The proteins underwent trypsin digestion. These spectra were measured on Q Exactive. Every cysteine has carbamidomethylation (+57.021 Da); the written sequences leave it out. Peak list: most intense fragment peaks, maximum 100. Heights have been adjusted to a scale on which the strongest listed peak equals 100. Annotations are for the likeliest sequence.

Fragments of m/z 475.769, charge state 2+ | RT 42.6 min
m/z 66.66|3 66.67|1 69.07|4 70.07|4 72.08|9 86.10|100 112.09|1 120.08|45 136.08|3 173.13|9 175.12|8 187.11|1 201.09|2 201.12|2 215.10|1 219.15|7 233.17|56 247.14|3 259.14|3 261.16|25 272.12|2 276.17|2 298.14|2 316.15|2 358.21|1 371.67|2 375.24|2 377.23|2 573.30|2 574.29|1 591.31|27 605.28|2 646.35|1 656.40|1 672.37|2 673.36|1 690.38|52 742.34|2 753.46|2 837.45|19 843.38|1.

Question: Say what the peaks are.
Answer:
- 175.12: y1
- 276.17: y2
- 375.24: y3
- 591.31: y5
- 690.38: y6
- 837.45: y7
- 261.16: b2
- 259.14: y2-NH3
- 358.21: y3-NH3
- 573.30: y5-H2O
- 574.29: y5-NH3
- 672.37: y6-H2O
- 673.36: y6-NH3
- 233.17: a2
- 173.13: int. TV-CO
- 187.11: int. VD-CO
- 201.12: int. TV
- 215.10: int. VD
- 219.15: int. FV-CO
- 247.14: int. FV
- 298.14: int. VDT-H2O
- 316.15: int. VDT
- 72.08: imm(V)
- 86.10: imm(L/I)
- 112.09: imm(R-NH3)
- 120.08: imm(F)

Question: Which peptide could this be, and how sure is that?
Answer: IFVDTVTR, 0.99

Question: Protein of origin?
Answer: Thioredoxin reductase (Pden_2208, A1B456), residues 90 to 97.

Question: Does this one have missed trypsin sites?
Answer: None present.

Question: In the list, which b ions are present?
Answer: b2.